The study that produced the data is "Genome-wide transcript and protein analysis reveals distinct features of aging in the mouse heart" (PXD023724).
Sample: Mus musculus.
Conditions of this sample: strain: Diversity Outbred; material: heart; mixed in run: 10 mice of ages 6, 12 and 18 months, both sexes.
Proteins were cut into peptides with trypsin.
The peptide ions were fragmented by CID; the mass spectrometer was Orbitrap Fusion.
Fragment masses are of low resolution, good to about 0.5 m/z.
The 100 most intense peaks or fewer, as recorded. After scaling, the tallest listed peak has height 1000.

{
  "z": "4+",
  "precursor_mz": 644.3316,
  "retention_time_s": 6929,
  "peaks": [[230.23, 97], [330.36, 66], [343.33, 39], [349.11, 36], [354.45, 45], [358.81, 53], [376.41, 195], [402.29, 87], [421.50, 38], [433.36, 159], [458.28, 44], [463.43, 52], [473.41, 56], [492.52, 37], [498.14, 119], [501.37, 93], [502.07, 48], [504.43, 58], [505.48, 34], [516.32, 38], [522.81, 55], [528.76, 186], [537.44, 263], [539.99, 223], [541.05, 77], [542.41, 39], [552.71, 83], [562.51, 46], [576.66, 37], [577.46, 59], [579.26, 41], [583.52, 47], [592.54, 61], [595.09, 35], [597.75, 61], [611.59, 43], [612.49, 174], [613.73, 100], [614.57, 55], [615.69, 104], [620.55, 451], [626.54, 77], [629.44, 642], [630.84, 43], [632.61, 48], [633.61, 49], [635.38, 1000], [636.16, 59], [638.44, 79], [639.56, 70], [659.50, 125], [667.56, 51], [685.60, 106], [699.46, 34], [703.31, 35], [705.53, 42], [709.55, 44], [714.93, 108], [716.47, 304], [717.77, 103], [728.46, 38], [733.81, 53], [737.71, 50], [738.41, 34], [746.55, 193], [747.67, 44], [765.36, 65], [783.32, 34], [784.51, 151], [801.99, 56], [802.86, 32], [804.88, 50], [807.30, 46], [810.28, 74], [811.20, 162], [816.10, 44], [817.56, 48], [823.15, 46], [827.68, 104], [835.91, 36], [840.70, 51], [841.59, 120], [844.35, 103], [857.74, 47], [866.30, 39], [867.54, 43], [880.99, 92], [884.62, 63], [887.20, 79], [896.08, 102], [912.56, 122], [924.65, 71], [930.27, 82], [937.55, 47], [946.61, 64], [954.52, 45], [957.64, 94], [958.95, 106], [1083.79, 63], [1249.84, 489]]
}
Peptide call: (tmt)-GDVPSVGLEGPNIDLQGPEGK(tmt) with a calcium ion in place of two protons (+37.947 Da) (unlocalised) [highly likely, 90%]
Protein match: AHNAK nucleoprotein (Ahnak, E9Q616)
Organism: Mus musculus
Precursor neutral mass: 2573.297 Da
Peaks accounted for: 716.47 -> y5+ | 376.41 -> y1+ | 746.55 -> y12++ | 612.49 -> y9++ | 811.20 -> y13++ | 433.36 -> y2+ | 784.51 -> b6+ | 659.50 -> y4+ | 841.59 -> b7+ | 958.95 -> b17++ | 685.60 -> b5+ | 717.77 -> y11++ | 896.08 -> y15++ | 957.64 -> y7+ | 501.37 -> b3+ | 402.29 -> b2+ | 930.27 -> b16++ | 1083.79 -> b9+ | 473.41 -> a3+ | 562.51 -> y3+ | 867.54 -> y14++ | 699.46 -> y5-NH3+